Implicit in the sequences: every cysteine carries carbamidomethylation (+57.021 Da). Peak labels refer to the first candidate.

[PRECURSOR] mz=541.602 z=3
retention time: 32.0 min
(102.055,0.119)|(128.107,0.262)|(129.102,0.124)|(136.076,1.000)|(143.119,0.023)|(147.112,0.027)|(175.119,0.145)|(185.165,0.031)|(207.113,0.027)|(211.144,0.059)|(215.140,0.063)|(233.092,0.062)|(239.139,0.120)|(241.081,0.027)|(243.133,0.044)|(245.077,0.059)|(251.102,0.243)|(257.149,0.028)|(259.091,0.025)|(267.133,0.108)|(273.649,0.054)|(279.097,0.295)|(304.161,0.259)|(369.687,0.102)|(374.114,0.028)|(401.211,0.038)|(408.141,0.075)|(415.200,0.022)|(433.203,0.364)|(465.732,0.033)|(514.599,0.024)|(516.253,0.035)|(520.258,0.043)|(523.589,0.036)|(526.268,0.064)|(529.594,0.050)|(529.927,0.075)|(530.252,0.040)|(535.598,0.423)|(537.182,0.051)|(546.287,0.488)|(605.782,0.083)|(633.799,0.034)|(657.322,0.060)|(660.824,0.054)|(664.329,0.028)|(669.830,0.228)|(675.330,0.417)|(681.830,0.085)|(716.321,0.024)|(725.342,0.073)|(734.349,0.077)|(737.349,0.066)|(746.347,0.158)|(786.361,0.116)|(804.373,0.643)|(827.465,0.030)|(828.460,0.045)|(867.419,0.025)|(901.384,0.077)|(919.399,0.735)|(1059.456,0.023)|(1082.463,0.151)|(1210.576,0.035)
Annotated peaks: 175.119: y1, 304.161: y2, 433.203: y3, 546.287: y4, 273.649: y4 2+, 675.330: y5, 804.373: y6, 919.399: y7, 1082.463: y8, 605.782: y9 2+, 669.830: y10 2+, 734.349: y11 2+, 657.322: y5-H2O, 786.361: y6-H2O, 901.384: y7-H2O, 660.824: y10-H2O 2+, 725.342: y11-H2O 2+, 267.133: b2-H2O, 401.211: b6-H2O 2+, 465.732: b7-H2O 2+, 530.252: b8-H2O 2+, 128.107: a1, 257.149: a2, 535.598: parent-H2O 3+, 215.140: internal-EL-CO, 241.081: internal-EE-H2O, 243.133: internal-EL, 245.077: internal-DE, 251.102: internal-YD-CO, 259.091: internal-EE, 279.097: internal-YD, 408.141: internal-YDE, 537.182: internal-YDEE, 102.055: imm. E, 136.076: imm. Y
Proposed peptides:
1) [Acetyl]-IEKKYDEELEER: secure
Molecular formula: C70H111N17O27
Calculated mass: 1621.7835 Da
Cleavages seen: 11 of 11
Measured neutral mass: 1621.784 Da

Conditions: Organism of origin: Homo sapiens. The proteins were cleaved with trypsin. For these spectra the fragmentation method was HCD.